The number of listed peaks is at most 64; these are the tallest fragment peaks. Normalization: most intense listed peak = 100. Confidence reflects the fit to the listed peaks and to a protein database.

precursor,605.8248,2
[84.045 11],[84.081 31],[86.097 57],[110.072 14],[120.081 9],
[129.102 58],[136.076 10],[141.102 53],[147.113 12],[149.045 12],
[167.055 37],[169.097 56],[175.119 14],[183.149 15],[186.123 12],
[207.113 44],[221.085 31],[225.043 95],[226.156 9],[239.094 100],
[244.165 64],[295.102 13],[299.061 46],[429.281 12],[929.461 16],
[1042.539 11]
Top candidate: APLGQDAEGKPK (highly likely)
Modifications: none
Elemental formula: C52H87N15O18
Precursor mass error: -0.3 ppm
Cleavages seen: 5 of 11
Residues whose order the peaks leave open: A1-P2, G4-E8, G9-K10
Peak labels:
147.113 → y1
244.165 → y2
429.281 → y4
929.461 → y9
1042.539 → y10
169.097 → b2
129.102 → y1-H2O
226.156 → y2-H2O
141.102 → a2
84.045 → immonium E-H2O
84.081 → immonium K-NH3
86.097 → immonium L/I

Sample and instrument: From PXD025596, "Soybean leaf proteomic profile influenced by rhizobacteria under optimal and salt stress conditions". Sample source (organism): Glycine max. Leaf protein extracted with a plant total protein kit after methanol/acetone washes, tryptic digestion, shotgun LC-MS/MS on Orbitrap, Mascot search against soybean RefSeq. Sample conditions: material: leaf; setting: growth chamber, vermiculite; time: 28 days after planting. Enzymatic digestion was performed using trypsin. The mass spectrometer used for acquisition was Q Exactive HF.